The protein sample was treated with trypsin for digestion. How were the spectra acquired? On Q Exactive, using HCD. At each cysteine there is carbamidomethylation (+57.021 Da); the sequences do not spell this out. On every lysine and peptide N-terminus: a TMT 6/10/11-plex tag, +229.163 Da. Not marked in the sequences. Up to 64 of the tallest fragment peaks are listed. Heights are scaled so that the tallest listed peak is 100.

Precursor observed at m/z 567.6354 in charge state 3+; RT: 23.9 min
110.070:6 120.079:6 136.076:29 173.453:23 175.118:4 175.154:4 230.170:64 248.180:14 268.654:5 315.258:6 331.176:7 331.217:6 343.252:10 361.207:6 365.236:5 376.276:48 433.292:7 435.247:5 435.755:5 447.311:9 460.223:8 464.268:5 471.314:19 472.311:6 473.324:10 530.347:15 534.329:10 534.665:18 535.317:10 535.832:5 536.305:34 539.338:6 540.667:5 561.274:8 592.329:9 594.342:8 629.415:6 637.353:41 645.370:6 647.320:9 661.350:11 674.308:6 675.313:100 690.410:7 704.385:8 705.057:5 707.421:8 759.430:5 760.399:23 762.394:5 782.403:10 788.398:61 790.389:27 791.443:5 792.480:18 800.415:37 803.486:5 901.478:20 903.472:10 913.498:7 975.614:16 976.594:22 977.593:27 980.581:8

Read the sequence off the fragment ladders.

Precursor m/z 567.6354, charge 3+, neutral mass 1699.884 Da.

y series, C-terminal residue first, counted from water plus a proton (19.018):
y1 376.276: +357.258 = K(+229.16)
y2 536.305: +160.029 = C(+57.02)
y3 637.353: +101.048 = T
y4 800.415: +163.062 = Y
y5 913.498: +113.083 = L/I
Between the last y ion and the whole peptide (MH+): 787.39 = an unassigned stretch

b series, reading in from the N-terminus, initial value a proton (1.007):
b2 460.223: +459.216 = tentatively D + D, after taking off the terminal +229.16
b3 561.274: +101.051 = T
b4 675.313: +114.039 = N
b5 788.398: +113.085 = L/I
b6 901.478: +113.080 = L/I

Combined: (459.216 Da)TNLLYTCK. These steps give only the mass of each gap. L is written for L/I.

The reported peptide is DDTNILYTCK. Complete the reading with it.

[+229.1629]-DD weighs 459.217, for the gap of 459.216.
Its calculated mass is 1699.886 Da, and the precursor gives 1699.884.

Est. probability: 99%
Interpreted peaks: 675.313 b4; 230.170 cleaved tag; 788.398 b5; 376.276 y1; 637.353 y3; 800.415 y4; 536.305 y2; 136.076 imm(Y); 760.399 a5; 901.478 b6; 782.403 y4-18; 647.320 a4; 561.274 b3; 460.223 b2; 913.498 y5; 268.654 y2(2+)